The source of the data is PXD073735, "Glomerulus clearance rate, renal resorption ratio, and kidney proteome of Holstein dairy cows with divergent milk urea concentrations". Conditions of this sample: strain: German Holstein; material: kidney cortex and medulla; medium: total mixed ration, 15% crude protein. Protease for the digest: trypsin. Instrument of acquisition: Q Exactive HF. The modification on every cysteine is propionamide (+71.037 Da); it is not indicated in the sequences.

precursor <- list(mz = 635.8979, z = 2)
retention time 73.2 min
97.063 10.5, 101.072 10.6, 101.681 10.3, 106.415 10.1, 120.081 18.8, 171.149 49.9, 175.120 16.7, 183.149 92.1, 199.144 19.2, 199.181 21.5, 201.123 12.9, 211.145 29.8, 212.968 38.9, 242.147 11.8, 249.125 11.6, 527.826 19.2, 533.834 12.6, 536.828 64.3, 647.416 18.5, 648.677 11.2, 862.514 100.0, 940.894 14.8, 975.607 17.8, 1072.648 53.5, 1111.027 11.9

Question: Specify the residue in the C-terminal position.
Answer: R, arginine.

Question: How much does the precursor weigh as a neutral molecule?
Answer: 1269.781 Da, where the mass equals 2 times (m/z − 1.00728).

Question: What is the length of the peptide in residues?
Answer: It has 11 residues.

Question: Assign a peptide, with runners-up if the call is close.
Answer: VVPLSQFVLLR
Match confidence: secure, 99%
Alternative assignments: -

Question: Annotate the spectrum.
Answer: {"y7": 862.514, "internal-PL-CO": 183.149, "y9 2+": 536.828, "y9": 1072.648, "a2": 171.149, "internal-PL": 211.145, "b2": 199.144, "y9-H2O 2+": 527.826, "F immonium": 120.081, "y5": 647.416, "y8": 975.607, "y1": 175.120, "internal-LS": 201.123, "Q immonium": 101.072}

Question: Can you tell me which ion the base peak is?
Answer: m/z 862.514 is identified as y7, representing the last 7 residues (SQFVLLR), charge 1+.

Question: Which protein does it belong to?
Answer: Dmx like 1 (DMXL1, A0A3Q1NC20), residues 1190 to 1200.